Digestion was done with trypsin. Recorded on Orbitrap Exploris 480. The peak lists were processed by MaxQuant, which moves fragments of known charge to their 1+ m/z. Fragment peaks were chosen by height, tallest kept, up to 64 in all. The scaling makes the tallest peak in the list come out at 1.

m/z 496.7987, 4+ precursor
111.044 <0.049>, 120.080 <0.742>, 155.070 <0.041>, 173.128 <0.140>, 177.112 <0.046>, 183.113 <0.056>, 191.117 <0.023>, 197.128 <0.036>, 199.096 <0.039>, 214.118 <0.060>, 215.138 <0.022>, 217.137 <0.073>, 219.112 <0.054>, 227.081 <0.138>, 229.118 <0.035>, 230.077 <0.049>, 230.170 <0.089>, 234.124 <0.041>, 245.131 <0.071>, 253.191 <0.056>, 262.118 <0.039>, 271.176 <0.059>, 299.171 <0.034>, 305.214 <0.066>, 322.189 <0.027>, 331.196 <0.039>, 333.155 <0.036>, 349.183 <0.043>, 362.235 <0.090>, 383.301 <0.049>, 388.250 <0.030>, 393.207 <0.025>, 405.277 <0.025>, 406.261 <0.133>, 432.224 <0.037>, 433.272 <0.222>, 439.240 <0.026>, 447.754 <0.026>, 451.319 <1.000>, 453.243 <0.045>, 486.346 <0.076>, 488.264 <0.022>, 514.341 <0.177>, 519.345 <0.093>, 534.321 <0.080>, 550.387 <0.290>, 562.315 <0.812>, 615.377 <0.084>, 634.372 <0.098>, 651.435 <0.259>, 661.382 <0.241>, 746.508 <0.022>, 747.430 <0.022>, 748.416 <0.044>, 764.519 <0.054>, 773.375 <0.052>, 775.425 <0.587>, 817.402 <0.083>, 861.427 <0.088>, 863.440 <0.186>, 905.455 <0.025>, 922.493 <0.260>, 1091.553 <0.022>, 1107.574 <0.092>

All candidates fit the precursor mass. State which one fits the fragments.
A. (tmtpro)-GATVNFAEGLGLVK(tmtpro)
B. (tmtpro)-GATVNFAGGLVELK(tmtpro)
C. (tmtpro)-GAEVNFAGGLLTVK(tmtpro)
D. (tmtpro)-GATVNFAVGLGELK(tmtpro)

C.

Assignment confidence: 99%
Peak labels: immonium F (120.080) | internal FA-CO (191.117) | internal LT-H2O (197.128) | internal VN (214.118) | internal LT (215.138) | internal FA (219.112) | internal EV (229.118) | internal NF-CO (234.124) | internal NF (262.118) | internal AGGL (299.171) | whole tag (305.214) | internal NFA (333.155) | b1 (362.235) | a2 (405.277) | internal VNFA (432.224) | b2 (433.272) | y1 (451.319) | a3 (534.321) | y2 (550.387) | b3 (562.315) | y3 (651.435) | b4 (661.382) | y4-H2O (746.508) | a5 (747.430) | y4 (764.519) | b5 (775.425) | b6 (922.493) | b9 (1107.574)